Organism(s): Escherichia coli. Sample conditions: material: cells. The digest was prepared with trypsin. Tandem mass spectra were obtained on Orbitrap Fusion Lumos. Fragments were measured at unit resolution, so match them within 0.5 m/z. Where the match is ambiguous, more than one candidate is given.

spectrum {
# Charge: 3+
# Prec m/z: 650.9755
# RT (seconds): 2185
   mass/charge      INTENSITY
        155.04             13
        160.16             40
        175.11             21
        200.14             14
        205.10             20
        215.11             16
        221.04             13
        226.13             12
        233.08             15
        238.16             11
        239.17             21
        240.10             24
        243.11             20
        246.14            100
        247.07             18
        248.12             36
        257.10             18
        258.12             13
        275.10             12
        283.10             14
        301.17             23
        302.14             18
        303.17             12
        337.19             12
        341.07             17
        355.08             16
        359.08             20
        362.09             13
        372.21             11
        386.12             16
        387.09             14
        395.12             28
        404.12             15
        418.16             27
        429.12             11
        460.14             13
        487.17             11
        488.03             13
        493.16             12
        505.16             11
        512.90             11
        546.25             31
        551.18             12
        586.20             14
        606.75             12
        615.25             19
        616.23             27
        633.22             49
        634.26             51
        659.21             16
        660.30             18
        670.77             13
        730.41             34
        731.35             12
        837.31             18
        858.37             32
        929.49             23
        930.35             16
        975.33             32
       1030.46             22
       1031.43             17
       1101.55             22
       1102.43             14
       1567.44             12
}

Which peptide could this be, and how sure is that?
MTSC(cam)NQQATAQALKGDAR (near certain, 99%)

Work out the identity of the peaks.
246.14 -> y2; 730.41 -> y7; 858.37 -> y8; 546.25 -> y5; 418.16 -> y4; 929.49 -> y9; 1030.46 -> y10; 1101.55 -> y11; 175.11 -> y1; 205.10 -> a2; 615.25 -> y12++; 1031.43 -> y10 M+1; 215.11 -> b2-H2O; 930.35 -> y9 M+1; 659.21 -> y6; 233.08 -> b2; 1102.43 -> y11 M+1; 551.18 -> y11++; 731.35 -> y7 M+1

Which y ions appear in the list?
y1, y2, y4, y5, y6, y7, y8, y9, y10, y11 and y12.

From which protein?
Phosphate starvation-inducible protein PsiF (psiF, P0AFM4), residues 33 to 50.

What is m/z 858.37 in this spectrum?
Ion: y8. m/z: 858.37. Corresponds to the last 8 residues (QALKGDAR), charge 1+.